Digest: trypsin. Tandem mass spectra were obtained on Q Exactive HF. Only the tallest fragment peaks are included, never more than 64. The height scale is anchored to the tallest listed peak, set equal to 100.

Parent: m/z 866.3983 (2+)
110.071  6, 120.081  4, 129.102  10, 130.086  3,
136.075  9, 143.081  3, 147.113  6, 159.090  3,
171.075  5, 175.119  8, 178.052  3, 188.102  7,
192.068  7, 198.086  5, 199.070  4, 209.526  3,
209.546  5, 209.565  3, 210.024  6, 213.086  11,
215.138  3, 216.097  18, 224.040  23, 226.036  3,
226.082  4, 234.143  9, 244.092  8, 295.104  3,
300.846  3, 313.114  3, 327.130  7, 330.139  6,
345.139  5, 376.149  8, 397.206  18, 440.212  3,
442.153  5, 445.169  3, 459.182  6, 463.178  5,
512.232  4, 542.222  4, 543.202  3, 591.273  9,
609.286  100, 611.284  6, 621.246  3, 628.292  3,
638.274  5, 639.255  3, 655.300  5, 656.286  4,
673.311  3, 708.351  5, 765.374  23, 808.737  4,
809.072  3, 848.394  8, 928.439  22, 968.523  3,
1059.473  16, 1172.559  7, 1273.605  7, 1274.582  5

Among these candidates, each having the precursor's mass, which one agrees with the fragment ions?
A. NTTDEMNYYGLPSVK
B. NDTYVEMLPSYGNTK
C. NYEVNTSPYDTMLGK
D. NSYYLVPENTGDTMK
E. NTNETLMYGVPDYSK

Which one? E, NTNETLMYGVPDYSK.

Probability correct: 95%
Assignments:
- y1-H2O, 129.102
- y1-NH3, 130.086
- imm. Y, 136.075
- y1, 147.113
- a2, 188.102
- b2-H2O, 198.086
- b2-NH3, 199.070
- internal PD, 213.086
- internal TL, 215.138
- b2, 216.097
- internal NE-H2O, 226.082
- y2, 234.143
- internal NE, 244.092
- b3-NH3, 313.114
- internal TNE-H2O, 327.130
- b3, 330.139
- internal TNE, 345.139
- internal PDY, 376.149
- y3, 397.206
- b4-NH3, 442.153
- b4, 459.182
- internal PDYS, 463.178
- y4, 512.232
- b5-H2O, 542.222
- b5-NH3, 543.202
- y5-H2O, 591.273
- y5, 609.286
- b6-H2O, 655.300
- b6-NH3, 656.286
- b6, 673.311
- y6, 708.351
- y7, 765.374
- y8, 928.439
- y9, 1059.473
- y10, 1172.559
- y11, 1273.605